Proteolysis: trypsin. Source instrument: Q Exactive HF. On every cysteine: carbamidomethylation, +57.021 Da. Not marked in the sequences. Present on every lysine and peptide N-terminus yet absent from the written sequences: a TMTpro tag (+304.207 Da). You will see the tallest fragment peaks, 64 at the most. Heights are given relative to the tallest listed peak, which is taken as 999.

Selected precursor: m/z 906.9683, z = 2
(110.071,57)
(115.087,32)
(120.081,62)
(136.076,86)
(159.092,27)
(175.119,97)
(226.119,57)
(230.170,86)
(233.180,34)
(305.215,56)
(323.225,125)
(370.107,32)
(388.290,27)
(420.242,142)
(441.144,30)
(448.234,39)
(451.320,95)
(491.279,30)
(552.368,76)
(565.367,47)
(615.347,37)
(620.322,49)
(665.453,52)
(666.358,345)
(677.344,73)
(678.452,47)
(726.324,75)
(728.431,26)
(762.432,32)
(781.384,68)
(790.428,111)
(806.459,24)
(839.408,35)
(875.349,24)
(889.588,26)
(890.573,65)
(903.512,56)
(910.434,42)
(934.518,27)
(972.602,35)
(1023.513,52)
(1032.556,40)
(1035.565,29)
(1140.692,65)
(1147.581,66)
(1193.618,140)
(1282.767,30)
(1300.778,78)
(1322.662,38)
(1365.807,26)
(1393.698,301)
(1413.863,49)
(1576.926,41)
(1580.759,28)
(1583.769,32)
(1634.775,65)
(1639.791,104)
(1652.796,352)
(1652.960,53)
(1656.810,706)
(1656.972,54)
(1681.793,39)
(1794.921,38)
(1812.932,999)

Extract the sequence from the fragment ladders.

Precursor at m/z 906.9683 and 2+, hence neutral mass 1811.922 Da.

y ions read from the C-terminal end; the starting point is water plus a proton (19.018):
y1 175.119: +156.101 = R
y 666.358: +491.239 = a stretch that the mass alone does not identify
y 781.384: +115.026 = D
y 910.434: +129.050 = E
y 1023.513: +113.079 = L/I
y 1193.618: +170.105 = a gap (could be A + V, or G + L/I, in either order)
y 1322.662: +129.044 = E
y 1393.698: +71.036 = A
Delta mass, final y ion to intact peptide (MH+): 419.23 = D with the terminal +304.21

With a proton (1.007) as the starting point, the b ladder from the N-terminus reads:
b1 420.242: +419.235 = D with the terminal +304.21
b2 491.279: +71.037 = A
b3 620.322: +129.043 = E
b4 677.344: +57.022 = G
b5 790.428: +113.084 = L/I
b6 903.512: +113.084 = L/I
b7 1032.556: +129.044 = E
b8 1147.581: +115.025 = D

The steps fix DAEGLLED[gap 491.239]R, where a mass stands for residues that they leave open. L stands for leucine or isoleucine, which have the same mass.

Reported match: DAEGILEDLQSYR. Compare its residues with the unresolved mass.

- LQSY: calculated 491.238, observed 491.239
Peptide mass: 1811.923 Da (calculated).

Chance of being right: 0.99
Marked peaks:
| m/z | ion |
|---|---|
| 175.119 | y1 |
| 666.358 | y5 |
| 781.384 | y6 |
| 910.434 | y7 |
| 1023.513 | y8 |
| 1193.618 | y10 |
| 1322.662 | y11 |
| 1393.698 | y12 |
| 420.242 | b1 |
| 491.279 | b2 |
| 620.322 | b3 |
| 677.344 | b4 |
| 790.428 | b5 |
| 903.512 | b6 |
| 1032.556 | b7 |
| 1147.581 | b8 |
| 762.432 | a5 |
| 1812.932 | precursor |
| 136.076 | immonium Y |
| 305.215 | intact tag |